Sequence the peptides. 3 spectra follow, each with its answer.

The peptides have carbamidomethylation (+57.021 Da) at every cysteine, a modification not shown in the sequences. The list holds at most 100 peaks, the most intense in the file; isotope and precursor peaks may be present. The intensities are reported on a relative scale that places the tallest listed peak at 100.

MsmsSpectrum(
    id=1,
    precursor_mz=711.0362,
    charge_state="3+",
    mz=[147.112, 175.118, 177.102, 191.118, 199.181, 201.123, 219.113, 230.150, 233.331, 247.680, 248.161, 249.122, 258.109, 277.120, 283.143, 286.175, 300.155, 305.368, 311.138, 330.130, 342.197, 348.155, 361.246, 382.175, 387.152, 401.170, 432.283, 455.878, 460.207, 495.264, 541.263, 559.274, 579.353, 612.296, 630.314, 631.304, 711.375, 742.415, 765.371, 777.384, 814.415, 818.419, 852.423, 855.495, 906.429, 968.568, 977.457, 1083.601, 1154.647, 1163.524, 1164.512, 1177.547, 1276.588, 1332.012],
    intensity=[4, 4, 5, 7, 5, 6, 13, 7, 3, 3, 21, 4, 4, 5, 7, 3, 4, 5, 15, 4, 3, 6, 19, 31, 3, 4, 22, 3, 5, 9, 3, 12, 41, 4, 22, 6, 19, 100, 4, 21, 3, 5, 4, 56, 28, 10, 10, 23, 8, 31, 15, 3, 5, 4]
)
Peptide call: TKDDVAFEAADLIYFALTK (firm, 99%)
Mods: none
Molecular formula: C99H151N21O31
Calculated mass: 2130.0885 Da
Matched intensity: 85%
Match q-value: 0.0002
Protein's organism: Verticillium dahliae
Observed mass: 2130.087 Da
Labelled peaks: [(147.112, "y1"), (191.118, "internal-AF-CO"), (219.113, "internal-AF"), (230.150, "b2"), (248.161, "y2"), (249.122, "internal-FE-CO"), (258.109, "internal-AAD"), (277.120, "internal-FE"), (283.143, "internal-YF-CO"), (286.175, "internal-ALT"), (300.155, "internal-ADL"), (311.138, "internal-YF"), (330.130, "internal-DDV"), (348.155, "internal-AFE"), (361.246, "y3"), (382.175, "internal-YFA"), (387.152, "internal-EAAD"), (401.170, "internal-DDVA"), (432.283, "y4"), (460.207, "b4"), (495.264, "internal-IYFA"), (541.263, "b5-H2O"), (559.274, "b5"), (579.353, "y5"), (612.296, "b6-H2O"), (630.314, "b6"), (742.415, "y6"), (777.384, "b7"), (855.495, "y7"), (906.429, "b8"), (968.568, "y8"), (977.457, "b9"), (1083.601, "y9"), (1154.647, "y10"), (1163.524, "b11"), (1276.588, "b12")]

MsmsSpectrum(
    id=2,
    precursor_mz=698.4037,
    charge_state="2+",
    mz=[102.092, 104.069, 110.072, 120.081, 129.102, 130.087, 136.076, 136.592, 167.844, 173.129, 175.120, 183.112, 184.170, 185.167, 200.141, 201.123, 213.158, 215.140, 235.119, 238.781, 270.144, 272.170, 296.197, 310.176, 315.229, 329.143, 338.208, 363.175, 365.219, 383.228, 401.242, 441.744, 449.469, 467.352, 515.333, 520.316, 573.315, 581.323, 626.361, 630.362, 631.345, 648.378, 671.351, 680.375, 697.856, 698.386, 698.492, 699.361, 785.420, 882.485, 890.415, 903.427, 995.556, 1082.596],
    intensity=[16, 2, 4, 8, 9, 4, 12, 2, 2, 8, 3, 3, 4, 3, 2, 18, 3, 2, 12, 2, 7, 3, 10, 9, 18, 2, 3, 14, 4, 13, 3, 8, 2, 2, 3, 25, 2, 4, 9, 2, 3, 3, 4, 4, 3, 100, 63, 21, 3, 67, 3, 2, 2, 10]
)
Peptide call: LSLSLPHQPIYK (firm, 99%)
Mods: none
Molecular formula: C66H106N16O17
Calculated mass: 1394.7922 Da
Matched intensity: 44%
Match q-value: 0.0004
Protein's organism: Verticillium dahliae
Observed mass: 1394.793 Da
Labelled peaks: [(110.072, "H immonium"), (129.102, "y1-H2O"), (130.087, "y1-NH3"), (136.076, "Y immonium"), (173.129, "a2"), (183.112, "b2-H2O"), (201.123, "b2"), (235.119, "internal-PH"), (296.197, "b3-H2O"), (310.176, "y2"), (363.175, "internal-PHQ"), (383.228, "b4-H2O"), (401.242, "b4"), (441.744, "y7++"), (520.316, "y4"), (573.315, "internal-PHQPI"), (631.345, "y5-NH3"), (648.378, "y5"), (785.420, "y6"), (882.485, "y7"), (995.556, "y8"), (1082.596, "y9")]

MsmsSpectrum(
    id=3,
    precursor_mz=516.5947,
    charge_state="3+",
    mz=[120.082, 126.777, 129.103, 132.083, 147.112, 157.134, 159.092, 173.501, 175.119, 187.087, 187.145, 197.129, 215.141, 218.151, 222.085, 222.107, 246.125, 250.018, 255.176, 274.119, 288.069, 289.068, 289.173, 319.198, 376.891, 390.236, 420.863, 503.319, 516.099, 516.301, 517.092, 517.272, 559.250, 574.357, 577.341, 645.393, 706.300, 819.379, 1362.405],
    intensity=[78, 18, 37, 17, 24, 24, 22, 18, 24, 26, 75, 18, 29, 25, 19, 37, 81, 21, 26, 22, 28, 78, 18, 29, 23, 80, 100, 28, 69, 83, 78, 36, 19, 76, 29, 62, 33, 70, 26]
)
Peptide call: SWKEDEQAAIATAK (firm, 99%)
Mods: none
Molecular formula: C67H106N18O24
Calculated mass: 1546.7627 Da
Matched intensity: 31%
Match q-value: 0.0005
Protein's organism: Verticillium dahliae
Observed mass: 1546.762 Da
Labelled peaks: [(129.103, "y1-H2O"), (147.112, "y1"), (159.092, "W immonium"), (218.151, "y2"), (246.125, "a2"), (274.119, "b2"), (319.198, "y3"), (390.236, "y4"), (503.319, "y5"), (559.250, "internal-WKED"), (574.357, "y6"), (645.393, "y7")]

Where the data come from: The biological material was derived from Verticillium dahliae JR2. Digest: trypsin. The mass spectrometer used for acquisition was Q Exactive HF. The peak lists were processed by MaxQuant, which moves fragments of known charge to their 1+ m/z.